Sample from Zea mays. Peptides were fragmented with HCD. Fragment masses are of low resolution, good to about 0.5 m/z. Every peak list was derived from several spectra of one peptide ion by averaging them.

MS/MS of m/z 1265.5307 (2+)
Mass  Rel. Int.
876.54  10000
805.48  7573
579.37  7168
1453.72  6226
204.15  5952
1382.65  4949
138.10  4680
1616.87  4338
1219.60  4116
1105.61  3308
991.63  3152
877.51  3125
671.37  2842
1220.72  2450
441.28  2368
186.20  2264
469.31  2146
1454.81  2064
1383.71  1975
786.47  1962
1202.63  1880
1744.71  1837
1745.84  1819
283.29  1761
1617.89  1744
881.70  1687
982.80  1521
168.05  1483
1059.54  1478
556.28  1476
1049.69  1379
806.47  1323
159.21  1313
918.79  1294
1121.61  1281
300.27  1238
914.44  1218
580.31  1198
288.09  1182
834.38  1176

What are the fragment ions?
159.21: Imm-W
283.29: b4
441.28: a5
469.31: b5
556.28: b6
579.37: y5
580.31: y5 13C
671.37: b7
786.47: b8
805.48: y7
806.47: y7 13C
876.54: y8
877.51: y8 13C
914.44: b10
991.63: y9
1059.54: b11-H2O
1105.61: y11
1202.63: y12-NH3
1219.60: y12
1220.72: y12 13C
1382.65: y13
1383.71: y13 13C
1453.72: y14
1454.81: y14 13C
1616.87: y15
1617.89: y15 13C
1744.71: y17
1745.84: y17 13C

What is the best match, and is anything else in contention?
PAGGWSDDGAYAYNGGDAPEPYGSR - high